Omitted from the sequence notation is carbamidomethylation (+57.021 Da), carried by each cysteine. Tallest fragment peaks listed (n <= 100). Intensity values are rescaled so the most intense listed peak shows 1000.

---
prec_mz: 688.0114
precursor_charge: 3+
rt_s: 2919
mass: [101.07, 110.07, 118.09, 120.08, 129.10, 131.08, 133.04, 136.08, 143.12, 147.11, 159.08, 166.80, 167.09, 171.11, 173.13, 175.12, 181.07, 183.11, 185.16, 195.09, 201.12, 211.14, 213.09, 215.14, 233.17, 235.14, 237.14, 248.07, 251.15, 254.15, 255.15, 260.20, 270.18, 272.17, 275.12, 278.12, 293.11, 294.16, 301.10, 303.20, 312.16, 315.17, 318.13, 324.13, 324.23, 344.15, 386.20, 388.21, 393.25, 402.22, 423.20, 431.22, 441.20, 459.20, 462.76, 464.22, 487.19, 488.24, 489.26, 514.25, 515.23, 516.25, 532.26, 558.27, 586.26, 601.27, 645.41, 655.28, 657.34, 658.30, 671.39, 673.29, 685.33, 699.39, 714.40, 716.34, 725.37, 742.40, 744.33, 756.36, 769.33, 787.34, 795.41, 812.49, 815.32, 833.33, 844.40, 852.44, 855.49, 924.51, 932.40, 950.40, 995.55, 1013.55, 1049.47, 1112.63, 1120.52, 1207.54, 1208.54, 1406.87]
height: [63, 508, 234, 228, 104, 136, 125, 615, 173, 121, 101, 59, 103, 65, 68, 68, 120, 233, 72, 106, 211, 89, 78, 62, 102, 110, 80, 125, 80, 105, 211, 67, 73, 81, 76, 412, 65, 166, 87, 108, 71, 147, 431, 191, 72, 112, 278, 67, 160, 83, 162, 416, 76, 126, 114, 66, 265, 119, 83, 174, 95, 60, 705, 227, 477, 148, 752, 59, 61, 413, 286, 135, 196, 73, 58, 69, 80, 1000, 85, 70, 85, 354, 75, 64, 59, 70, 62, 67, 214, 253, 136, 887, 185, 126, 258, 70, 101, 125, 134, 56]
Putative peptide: (+43.01)-HHITPLLSAVYEGHVSCV, probability 99%
Precursor error: +1.1 ppm
Share of listed intensity explained: 64%
Bonds covered: 15 of 17
Source protein: Myotrophin (MTPN, P58546)
Position in protein: 67-84
Species: Homo sapiens
Annotation: 118.09: y1 +V | 278.12: y2 +C | 464.22: y4 +VS | 601.27: y5 +H | 658.30: y6 +G | 787.34: y7 +E | 950.40: y8 +Y | 1049.47: y9 +V | 1120.52: y10 +A | 1207.54: y11 +S | 181.07: b1 +(+43.01)-H | 318.13: b2 +H | 431.22: b3 +I | 532.26: b4 +T | 742.40: b6 +PL | 855.49: b7 +L | 1013.55: b9 +SA | 1112.63: b10 +V | 769.33: y7-H2O | 932.40: y8-H2O | 514.25: b4-H2O | 924.51: b8-H2O | 462.76: b8-H2O²⁺ | 995.55: b9-H2O | 714.40: a6 | 131.08: int(SA-CO) | 143.12: int(AV-CO) | 159.08: int(SA) | 167.09: int(GH-CO) | 171.11: int(AV) | 173.13: int(LS-CO) | 183.11: int(LS-H2O) | 195.09: int(GH) | 201.12: int(LS) | 211.14: int(PL) | 215.14: int(IT) | 237.14: int(HV) | 248.07: int(SC) | 251.15: int(HI) | 293.11: int(YE) | 294.16: int(GHV) | 324.13: int(EGH) | 324.23: int(PLL) | 423.20: int(EGHV) | 487.19: int(YEGH) | 110.07: imm. H | 133.04: imm. C(cam) | 136.08: imm. Y | 1208.54: y11 iso1

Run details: This sample is of Homo sapiens origin. Recorded for this sample: clinical group: histologically normal; time: adult; material: monocytes; extract: basic reversed-phase peptide fractionation; method: basic reversed-phase fractionation, LTQ Orbitrap Velos; fraction: 14. How were the ions fragmented? By HCD.